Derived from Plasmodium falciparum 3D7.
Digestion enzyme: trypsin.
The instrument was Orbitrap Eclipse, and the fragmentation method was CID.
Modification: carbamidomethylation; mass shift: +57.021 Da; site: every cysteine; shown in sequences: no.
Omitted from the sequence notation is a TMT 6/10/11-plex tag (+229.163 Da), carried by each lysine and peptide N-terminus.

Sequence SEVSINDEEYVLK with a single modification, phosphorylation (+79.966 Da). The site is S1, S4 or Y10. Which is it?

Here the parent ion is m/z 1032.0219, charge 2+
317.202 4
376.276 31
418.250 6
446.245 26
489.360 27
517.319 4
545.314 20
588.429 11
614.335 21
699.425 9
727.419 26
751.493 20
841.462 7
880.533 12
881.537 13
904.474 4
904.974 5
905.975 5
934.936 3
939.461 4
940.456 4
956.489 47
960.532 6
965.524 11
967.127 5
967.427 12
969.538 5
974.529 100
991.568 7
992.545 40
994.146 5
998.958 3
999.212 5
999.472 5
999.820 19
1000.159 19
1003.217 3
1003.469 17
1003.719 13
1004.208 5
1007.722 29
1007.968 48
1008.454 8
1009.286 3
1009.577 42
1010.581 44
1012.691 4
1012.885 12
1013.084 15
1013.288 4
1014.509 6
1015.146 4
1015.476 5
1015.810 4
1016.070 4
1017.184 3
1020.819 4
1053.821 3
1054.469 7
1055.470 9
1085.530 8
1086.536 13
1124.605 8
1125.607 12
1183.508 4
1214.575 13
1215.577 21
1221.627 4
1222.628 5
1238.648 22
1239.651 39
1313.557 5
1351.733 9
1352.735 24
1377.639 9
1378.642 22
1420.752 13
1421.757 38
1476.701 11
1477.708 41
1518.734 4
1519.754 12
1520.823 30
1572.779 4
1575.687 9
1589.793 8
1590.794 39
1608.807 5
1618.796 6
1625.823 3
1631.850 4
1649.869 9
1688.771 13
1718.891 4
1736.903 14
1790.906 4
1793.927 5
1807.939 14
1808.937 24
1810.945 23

The modification is on S4: SEVS[Phospho]INDEEYVLK. The signal assigned to b2 at 446.245, b3 at 545.314 and y10 at 1518.734 is compatible with S4 and not with S1. y4 at 751.493, y6 at 1009.577 and y8 at 1238.648 can be matched with the modification on S4, but not with it on Y10.

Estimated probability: 0.99
Interpreted peaks:
mz,ion
317.20,b1
376.28,y1
418.25,a2
446.25,b2
489.36,y2
517.32,a3
545.31,b3
588.43,y3
614.34,b4-H3PO4
727.42,b5-H3PO4
751.49,y4
841.46,b6-H3PO4
880.53,y5
881.54,y5 13C
956.49,b7-H3PO4
991.57,y6-H2O
992.55,y6-NH3
1009.58,y6
1010.58,y6 13C
1054.47,b7
1055.47,b7 13C
1085.53,b8-H3PO4
1124.61,y7
1183.51,b8
1214.58,b9-H3PO4
1221.63,y8-NH3
1222.63,y8-NH3 13C
1238.65,y8
1351.73,y9
1377.64,b10-H3PO4
1420.75,y10-H3PO4
1476.70,b11-H3PO4
1518.73,y10
1589.79,b12-H3PO4